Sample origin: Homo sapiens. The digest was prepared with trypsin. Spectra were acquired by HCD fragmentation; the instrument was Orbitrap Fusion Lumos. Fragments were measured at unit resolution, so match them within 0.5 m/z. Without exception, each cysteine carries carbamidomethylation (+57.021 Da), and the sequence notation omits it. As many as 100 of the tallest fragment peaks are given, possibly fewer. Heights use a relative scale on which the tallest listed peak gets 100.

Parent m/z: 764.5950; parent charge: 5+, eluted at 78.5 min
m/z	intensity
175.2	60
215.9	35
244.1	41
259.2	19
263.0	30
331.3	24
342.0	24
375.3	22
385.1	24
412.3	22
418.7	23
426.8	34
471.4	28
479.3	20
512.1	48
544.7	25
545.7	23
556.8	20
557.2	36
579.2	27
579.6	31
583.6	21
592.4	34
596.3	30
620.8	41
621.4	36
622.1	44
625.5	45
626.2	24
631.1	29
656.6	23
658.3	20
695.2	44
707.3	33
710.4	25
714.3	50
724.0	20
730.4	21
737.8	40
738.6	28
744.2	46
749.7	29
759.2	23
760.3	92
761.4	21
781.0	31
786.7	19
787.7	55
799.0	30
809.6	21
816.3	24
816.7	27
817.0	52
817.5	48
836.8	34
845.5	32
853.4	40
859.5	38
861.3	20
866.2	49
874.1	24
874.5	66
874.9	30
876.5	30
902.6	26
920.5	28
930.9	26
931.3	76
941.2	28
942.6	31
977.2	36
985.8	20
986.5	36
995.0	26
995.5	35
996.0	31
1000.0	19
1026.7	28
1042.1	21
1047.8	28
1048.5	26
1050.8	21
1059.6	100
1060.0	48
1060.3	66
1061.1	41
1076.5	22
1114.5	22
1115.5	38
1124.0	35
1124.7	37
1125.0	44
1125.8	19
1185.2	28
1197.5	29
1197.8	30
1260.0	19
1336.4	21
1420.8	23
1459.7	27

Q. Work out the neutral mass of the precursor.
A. 3817.939 Da, where the mass equals 5 times (m/z − 1.00728).

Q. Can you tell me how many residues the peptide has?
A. Peptide length = 31 residues.

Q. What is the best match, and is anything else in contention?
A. {"KFVHLLDQSDQDFQEELDLMKMREEVITLIR": "99%"}

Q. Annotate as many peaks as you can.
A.
- y1, 175.2
- y6, 714.3
- y13++, 816.3
- y14++, 874.1
- y15++, 930.9
- y15+++, 620.8
- y16++, 995.5
- y17++, 1059.6
- y18++, 1124.0
- y19++, 1197.5
- y20+++, 836.8
- b3, 375.3
- b4, 512.1
- b5, 625.5
- b7, 853.4
- b10++, 592.4
- a6, 710.4

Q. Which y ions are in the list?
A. y1, y6, y13, y14, y15, y16, y17, y18, y19 and y20.

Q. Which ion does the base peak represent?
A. At m/z 1059.6: y17++, corresponding to the last 17 residues (EELDLMKMREEVITLIR), charge 2+.

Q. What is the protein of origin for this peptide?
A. Ras GTPase-activating-like protein IQGAP1 (IQGAP1, P46940), residues 871 to 901.